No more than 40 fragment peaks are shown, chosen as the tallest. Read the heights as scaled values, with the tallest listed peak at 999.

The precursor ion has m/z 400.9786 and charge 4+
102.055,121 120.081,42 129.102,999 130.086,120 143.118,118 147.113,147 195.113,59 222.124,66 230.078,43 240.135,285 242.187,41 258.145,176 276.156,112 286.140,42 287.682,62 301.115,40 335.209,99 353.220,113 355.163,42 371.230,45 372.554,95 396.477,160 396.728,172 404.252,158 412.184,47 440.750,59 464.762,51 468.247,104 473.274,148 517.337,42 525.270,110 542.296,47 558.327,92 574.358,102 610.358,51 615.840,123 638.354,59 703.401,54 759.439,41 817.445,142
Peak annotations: no assignments
Potential peptides: not identified
Observed mass: 1599.885 Da

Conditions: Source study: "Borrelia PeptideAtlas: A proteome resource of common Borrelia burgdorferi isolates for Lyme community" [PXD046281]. This sample is of Borreliella burgdorferi origin. Proteome resource for common Borrelia burgdorferi isolates, built from total proteome, secretome and membrane proteome datasets of laboratory and infective isolates grown under different conditions. These runs cover B31 in stationary phase, surface-biotinylated membrane proteome of B31-5A4, and a high pH fractionated total proteome of B31-5A4. Sample details: run type: fraction series; strain: B31-5A4; extract: total proteome, high pH reversed-phase fractionation; fraction: fraction 10.